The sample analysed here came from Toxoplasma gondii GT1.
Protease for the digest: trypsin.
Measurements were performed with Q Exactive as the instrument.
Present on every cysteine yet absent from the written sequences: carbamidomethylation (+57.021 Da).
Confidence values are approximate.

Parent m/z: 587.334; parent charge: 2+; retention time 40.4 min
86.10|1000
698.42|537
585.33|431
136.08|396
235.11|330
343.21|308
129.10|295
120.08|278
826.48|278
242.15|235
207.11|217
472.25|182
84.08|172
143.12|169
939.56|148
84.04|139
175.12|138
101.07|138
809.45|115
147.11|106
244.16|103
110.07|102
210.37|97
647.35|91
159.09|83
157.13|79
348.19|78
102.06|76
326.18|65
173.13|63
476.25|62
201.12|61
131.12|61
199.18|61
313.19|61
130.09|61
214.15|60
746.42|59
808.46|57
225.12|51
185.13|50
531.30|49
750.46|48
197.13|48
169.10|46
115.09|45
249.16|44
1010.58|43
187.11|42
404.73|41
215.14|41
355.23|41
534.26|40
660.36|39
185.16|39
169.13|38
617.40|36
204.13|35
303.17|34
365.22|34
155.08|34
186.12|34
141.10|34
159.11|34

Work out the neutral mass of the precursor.
The neutral mass is 1172.653 Da, from (m/z − 1.00728) × 2.

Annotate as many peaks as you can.
175.12 y1 +R, 343.21 y3 +PA, 472.25 y4 +E, 585.33 y5 +L, 698.42 y6 +L, 826.48 y7 +Q, 939.56 y8 +L, 235.11 b2 +YA, 348.19 b3 +L, 476.25 b4 +Q, 326.18 y3-NH3, 809.45 y7-NH3, 404.73 y7-H2O 2+, 207.11 a2, 141.10 int. PA-CO, 157.13 int. AL-CO, 169.10 int. PA, 185.13 int. AL, 214.15 int. LQ-CO, 242.15 int. LQ, 313.19 int. ALQ, 355.23 int. LQL, 84.04 imm(E-H2O), 86.10 imm(L/I), 101.07 imm(Q), 102.06 imm(E), 136.08 imm(Y)

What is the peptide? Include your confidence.
YALQLLEPAR [high, 99%]